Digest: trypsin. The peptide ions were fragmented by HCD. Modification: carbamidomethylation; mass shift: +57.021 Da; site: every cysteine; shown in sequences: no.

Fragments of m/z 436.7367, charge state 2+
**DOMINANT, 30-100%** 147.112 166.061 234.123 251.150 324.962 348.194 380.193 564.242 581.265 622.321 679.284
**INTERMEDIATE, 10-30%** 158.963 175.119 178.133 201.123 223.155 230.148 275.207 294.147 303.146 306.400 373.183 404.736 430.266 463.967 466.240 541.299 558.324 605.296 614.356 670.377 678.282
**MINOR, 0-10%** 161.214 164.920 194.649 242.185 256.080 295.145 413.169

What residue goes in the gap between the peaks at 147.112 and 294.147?
The match is methionine (M) with oxidation: gap 147.035, residue mass 147.035.

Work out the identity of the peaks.
147.112: y1 +K
294.147: y2 +M[Oxidation]
622.321: y5 +QSL
380.193: y6++ +H
251.150: b2 +IH
466.240: b4 +QS
230.148: y2-CH4SO
430.266: y4-CH4SO
558.324: y5-CH4SO
605.296: y5-NH3
348.194: y6-CH4SO++
223.155: a2
404.736: p-CH4SO++

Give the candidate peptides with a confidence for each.
IHQSLM[Oxidation]K (very strong, 98%)

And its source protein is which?
Endonuclease MutS2 (mutS2, A0A1Z3NA11, Bdellovibrio bacteriovorus), residues 115 to 121.

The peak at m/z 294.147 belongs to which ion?
The peak at m/z 294.147 is assigned to y2, which represents the last 2 residues (MK), charge 1+.